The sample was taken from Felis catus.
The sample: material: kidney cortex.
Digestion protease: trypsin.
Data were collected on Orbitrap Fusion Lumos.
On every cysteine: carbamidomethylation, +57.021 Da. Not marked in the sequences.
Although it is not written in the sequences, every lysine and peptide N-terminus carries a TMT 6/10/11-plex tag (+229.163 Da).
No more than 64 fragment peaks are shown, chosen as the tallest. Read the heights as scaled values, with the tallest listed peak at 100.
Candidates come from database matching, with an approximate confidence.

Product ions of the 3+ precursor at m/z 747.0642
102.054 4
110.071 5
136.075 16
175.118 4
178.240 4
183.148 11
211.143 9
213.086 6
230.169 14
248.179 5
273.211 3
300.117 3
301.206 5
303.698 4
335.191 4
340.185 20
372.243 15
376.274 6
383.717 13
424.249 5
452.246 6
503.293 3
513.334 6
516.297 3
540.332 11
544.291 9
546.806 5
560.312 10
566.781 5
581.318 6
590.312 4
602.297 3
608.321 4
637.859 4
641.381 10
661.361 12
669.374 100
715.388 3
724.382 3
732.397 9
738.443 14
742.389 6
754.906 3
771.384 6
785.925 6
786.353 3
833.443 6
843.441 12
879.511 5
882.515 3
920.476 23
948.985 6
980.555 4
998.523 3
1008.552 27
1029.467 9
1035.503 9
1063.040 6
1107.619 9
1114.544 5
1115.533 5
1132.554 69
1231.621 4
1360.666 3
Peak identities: 175.118 (y1 +R), 503.293 (y5), 560.312 (y6 +G), 661.361 (y7 +T), 732.397 (y8 +A), 833.443 (y9 +T), 920.476 (y10 +S), 1035.503 (y11 +D), 1132.554 (y12 +P), 566.781 (y12(2+)), 1231.621 (y13 +V), 1360.666 (y14 +E), 301.206 (b1 +A), 372.243 (b2 +A), 540.332 (b4 +PA), 669.374 (b5 +E), 879.511 (b7 +PL), 1008.552 (b8 +E), 1107.619 (b9 +V), 1114.544 (y12-18), 1115.533 (y12-17), 273.211 (a1), 641.381 (a5), 980.555 (a8), 183.148 (internal PL-28), 211.143 (internal PL), 213.086 (internal PD), 300.117 (internal PDS), 340.185 (internal EPL), 102.054 (imm(E)), 230.169 (cleaved tag)
Assignment: AAPAEPLEVPDSTATGGLASR
Certainty: near certain, 99%
Mods: only the fixed ones | Elemental formula: C93[13C]4H160N25[15N]O34 | Calculated monoisotopic mass: 2238.1695 Da | Backbone bonds with an ion: 15 of 20 | Precursor neutral mass: 2238.171 Da | Residues whose order the peaks leave open: P3-A4, P6-L7, G17-S20